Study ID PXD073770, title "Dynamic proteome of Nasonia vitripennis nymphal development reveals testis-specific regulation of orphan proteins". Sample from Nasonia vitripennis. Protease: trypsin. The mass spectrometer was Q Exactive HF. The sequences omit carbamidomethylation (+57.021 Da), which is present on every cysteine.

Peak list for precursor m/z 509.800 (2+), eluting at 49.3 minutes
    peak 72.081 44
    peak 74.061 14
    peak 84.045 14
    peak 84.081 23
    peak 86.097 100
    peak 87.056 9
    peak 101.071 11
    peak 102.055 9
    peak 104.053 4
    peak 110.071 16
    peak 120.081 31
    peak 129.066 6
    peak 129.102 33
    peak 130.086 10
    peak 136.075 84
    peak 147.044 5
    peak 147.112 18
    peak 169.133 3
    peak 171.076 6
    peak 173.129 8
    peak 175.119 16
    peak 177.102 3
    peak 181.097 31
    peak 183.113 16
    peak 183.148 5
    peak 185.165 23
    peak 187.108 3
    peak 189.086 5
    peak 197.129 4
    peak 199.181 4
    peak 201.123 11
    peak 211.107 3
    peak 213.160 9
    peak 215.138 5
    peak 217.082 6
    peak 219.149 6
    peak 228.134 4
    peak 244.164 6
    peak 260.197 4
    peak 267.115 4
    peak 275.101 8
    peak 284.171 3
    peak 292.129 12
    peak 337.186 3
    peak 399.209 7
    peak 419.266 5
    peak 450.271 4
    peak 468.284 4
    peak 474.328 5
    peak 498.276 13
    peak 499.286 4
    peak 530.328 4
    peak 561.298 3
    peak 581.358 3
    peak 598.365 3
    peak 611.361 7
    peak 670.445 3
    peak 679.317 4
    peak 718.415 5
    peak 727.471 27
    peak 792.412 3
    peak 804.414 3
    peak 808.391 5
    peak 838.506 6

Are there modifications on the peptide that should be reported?
No, none.

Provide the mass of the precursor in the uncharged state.
Result 1017.585 Da; calc: (m/z − 1.00728) × 2.

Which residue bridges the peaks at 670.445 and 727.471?
The gap comes to 57.026. The residue that fits is glycine (G), residue mass 57.021.

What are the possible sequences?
{"YQGPVTLIK": "99%"}

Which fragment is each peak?
72.081,imm(V)
74.061,imm(T)
84.045,imm(Q-NH3)
84.081,imm(K-NH3)
86.097,imm(L/I)
101.071,imm(Q)
129.102,y1-H2O
130.086,y1-NH3
136.075,imm(Y)
147.112,y1
169.133,int PV-CO
173.129,int VT-CO
183.113,int VT-H2O
197.129,int PV
201.123,int VT
215.138,int TL
260.197,y2
275.101,b2-NH3
292.129,b2
419.266,y8-H2O²⁺
474.328,y4
670.445,y6
727.471,y7
838.506,y8-NH3

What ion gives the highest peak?
m/z 86.097 is assigned as imm(L/I), that is, the immonium ion of leucine or isoleucine.